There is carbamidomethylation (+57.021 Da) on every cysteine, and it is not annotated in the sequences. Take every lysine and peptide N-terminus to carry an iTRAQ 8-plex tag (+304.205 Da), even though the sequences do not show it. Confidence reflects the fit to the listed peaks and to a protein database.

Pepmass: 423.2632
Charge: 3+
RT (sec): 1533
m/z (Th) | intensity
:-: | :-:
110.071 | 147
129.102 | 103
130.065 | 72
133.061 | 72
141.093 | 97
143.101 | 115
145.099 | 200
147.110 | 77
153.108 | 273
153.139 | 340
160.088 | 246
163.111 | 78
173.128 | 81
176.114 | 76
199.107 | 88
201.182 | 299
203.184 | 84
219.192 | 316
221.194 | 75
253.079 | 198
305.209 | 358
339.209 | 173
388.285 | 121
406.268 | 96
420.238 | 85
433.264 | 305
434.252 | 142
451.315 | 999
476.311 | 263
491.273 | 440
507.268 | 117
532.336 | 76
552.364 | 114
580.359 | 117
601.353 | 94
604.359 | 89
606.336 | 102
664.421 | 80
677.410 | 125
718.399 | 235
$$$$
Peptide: EGIGGVK
Confidence: very high
Modifications: only the fixed ones | Calculated monoisotopic mass: 1266.7757 Da | Error: -6.3 ppm | Matched intensity: 33% | Protein's organism: Penaeus vannamei | Precursor neutral mass: 1266.768 Da | Residues the ladder does not order: none
Matched peaks:
- 451.315: y_1
- 664.421: y_4
- 434.252: b_1
- 491.273: b_2
- 604.359: b_3
- 718.399: b_5
- 305.209: cleaved tag

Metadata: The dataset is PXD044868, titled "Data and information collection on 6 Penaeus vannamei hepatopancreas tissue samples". Sample: Penaeus vannamei. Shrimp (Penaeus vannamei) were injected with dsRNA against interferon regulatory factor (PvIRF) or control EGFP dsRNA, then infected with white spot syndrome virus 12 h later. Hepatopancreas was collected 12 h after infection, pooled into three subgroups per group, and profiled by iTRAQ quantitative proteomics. Conditions of this sample: material: hepatopancreas; treatment: white spot syndrome virus infection; time: 12 h post infection. Protease used: trypsin. Spectrometer: Q Exactive HF.